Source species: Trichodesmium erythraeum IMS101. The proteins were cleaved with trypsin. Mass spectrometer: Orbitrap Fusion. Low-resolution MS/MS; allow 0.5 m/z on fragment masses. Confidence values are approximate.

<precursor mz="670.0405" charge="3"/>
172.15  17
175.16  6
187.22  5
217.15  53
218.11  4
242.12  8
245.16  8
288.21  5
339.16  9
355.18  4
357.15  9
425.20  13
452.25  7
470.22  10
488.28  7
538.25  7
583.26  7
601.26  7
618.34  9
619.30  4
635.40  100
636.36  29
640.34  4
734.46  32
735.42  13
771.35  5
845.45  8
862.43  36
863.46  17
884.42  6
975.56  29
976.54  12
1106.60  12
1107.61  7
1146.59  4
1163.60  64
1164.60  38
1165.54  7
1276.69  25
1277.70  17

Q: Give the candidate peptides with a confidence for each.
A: MLDGTTLLGMLQVPLHLR [0.99]

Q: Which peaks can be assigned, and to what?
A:
175.16 y1
288.21 y2
425.20 y3
538.25 y4
635.40 y5
734.46 y6
862.43 y7
975.56 y8
488.28 y8^2
1106.60 y9
1163.60 y10
1276.69 y11
245.16 b2
845.45 b8
1146.59 b11
618.34 y5-17
601.26 b6-18
884.42 b9-18
217.15 a2
636.36 y5 M+1
735.42 y6 M+1
863.46 y7 M+1
976.54 y8 M+1
1107.61 y9 M+1
1164.60 y10 M+1
1277.70 y11 M+1

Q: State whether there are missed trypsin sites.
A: No missed cleavages.

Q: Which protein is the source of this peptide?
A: Polyamine aminopropyltransferase (speE, Q117N7), residues 271 to 288.